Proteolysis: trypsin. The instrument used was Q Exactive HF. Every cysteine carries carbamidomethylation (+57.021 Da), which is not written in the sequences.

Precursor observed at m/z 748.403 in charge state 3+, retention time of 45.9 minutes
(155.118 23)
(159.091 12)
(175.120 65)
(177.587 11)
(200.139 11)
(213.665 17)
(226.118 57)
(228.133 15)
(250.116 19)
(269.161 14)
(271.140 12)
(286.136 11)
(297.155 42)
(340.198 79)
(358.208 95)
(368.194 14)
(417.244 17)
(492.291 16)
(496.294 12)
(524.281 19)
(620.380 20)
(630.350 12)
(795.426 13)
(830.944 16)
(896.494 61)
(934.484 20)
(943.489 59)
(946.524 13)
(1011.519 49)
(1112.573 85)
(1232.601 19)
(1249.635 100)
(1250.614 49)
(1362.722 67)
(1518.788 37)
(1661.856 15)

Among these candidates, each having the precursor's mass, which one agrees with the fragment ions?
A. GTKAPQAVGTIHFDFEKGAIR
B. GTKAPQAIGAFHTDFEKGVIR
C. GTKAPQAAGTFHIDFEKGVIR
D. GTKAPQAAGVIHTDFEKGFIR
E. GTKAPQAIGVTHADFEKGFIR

D, that is, GTKAPQAAGVIHTDFEKGFIR. Number of matched b and y ions: 6 for A, 6 for B, 7 for C, 14 for D and 10 for E.

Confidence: 0.99
Fragment matches: 175.120: y1; 200.139: internal KA; 226.118: internal PQ; 228.133: b5++; 269.161: b3-H2O; 271.140: internal QAA; 297.155: internal APQ; 340.198: b4-H2O; 358.208: b4; 368.194: internal APQA; 492.291: y4; 524.281: internal PQAAGV; 620.380: y5; 795.426: y14++; 830.944: y15++; 896.494: y7; 934.484: y17-H2O++; 943.489: y17++; 1011.519: y8; 1112.573: y9; 1232.601: y10-NH3; 1249.635: y10; 1362.722: y11; 1518.788: y13